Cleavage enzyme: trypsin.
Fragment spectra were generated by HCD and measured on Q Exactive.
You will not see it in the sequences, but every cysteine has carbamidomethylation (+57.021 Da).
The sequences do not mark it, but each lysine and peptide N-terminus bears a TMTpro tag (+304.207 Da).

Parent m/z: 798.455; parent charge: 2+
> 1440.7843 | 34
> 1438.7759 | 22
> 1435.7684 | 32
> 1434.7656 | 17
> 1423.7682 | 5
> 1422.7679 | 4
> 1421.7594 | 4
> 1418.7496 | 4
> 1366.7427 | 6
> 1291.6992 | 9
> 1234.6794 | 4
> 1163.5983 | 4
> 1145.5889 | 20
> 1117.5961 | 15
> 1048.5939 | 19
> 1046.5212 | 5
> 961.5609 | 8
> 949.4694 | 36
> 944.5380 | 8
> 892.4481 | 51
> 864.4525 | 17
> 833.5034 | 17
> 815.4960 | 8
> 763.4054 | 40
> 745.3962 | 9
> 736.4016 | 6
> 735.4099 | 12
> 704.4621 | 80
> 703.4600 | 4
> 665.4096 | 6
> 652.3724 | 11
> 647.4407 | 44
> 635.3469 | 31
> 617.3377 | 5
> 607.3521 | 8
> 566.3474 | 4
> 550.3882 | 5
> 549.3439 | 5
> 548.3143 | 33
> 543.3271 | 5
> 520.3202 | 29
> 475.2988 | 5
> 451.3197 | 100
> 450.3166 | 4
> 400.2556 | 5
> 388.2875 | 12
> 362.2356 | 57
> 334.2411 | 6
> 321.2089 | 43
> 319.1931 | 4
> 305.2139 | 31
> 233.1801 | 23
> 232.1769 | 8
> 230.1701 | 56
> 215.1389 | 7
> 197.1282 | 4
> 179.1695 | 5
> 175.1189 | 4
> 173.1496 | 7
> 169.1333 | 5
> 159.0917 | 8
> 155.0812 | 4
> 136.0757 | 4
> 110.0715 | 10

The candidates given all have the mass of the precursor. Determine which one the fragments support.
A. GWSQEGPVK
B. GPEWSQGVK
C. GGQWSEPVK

A, peptide GWSQEGPVK. Match counts for b and y ions: 16 for A, 6 for B and 8 for C.

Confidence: 0.99
Identified fragments: 451.3197 [y1+]; 550.3882 [y2+]; 647.4407 [y3+]; 704.4621 [y4+]; 833.5034 [y5+]; 961.5609 [y6+]; 1048.5939 [y7+]; 1234.6794 [y8+]; 362.2356 [b1+]; 548.3143 [b2+]; 635.3469 [b3+]; 763.4054 [b4+]; 892.4481 [b5+]; 949.4694 [b6+]; 1046.5212 [b7+]; 1145.5889 [b8+]; 815.4960 [y5-H2O+]; 944.5380 [y6-NH3+]; 617.3377 [b3-H2O+]; 745.3962 [b4-H2O+]; 334.2411 [a1+]; 520.3202 [a2+]; 607.3521 [a3+]; 735.4099 [a4+]; 864.4525 [a5+]; 1117.5961 [a8+]; 155.0812 [internal-GP]; 169.1333 [internal-PV-CO]; 197.1282 [internal-PV]; 159.0917 [Imm-W]; 305.2139 [whole tag]